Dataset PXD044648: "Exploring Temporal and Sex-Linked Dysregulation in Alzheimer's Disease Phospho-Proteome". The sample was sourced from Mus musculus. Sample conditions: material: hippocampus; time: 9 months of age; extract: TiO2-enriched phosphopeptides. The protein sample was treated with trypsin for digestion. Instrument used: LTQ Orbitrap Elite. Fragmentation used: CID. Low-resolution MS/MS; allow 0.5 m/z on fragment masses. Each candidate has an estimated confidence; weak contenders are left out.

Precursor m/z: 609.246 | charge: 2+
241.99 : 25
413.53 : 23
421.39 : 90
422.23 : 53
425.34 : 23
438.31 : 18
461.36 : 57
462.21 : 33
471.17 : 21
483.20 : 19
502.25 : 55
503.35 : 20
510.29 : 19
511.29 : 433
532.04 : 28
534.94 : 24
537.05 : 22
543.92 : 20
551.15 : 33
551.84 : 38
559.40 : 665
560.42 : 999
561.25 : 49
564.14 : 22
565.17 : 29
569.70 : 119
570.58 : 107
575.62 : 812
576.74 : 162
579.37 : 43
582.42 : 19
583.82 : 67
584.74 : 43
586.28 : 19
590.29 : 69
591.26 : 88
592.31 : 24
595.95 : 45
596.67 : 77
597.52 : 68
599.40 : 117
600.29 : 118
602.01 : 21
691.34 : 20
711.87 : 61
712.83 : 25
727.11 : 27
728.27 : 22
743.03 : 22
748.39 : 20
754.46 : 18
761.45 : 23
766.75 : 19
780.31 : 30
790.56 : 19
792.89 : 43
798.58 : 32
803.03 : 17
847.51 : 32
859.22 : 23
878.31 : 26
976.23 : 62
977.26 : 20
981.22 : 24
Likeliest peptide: GPSPVS[+79.9663]S[+79.9663]EGIK, probability 0.75; else GPS[+79.9663]PVSS[+79.9663]EGIK, probability 0.10; else something unlisted, probability 0.15
The doubt is over which residue is modified.
Source protein: Solute carrier family 12 member 5 (Slc12a5, Q91V14)
Protein positions: 1042-1052
Neutral mass: 1216.477 Da
Peak annotations for the leading candidate: 438.31 = b5, 560.42 = p-H3PO4++, 600.29 = p-H2O++, 780.31 = y6, 878.31 = y8-H3PO4, 976.23 = y8, 977.26 = y8 isotope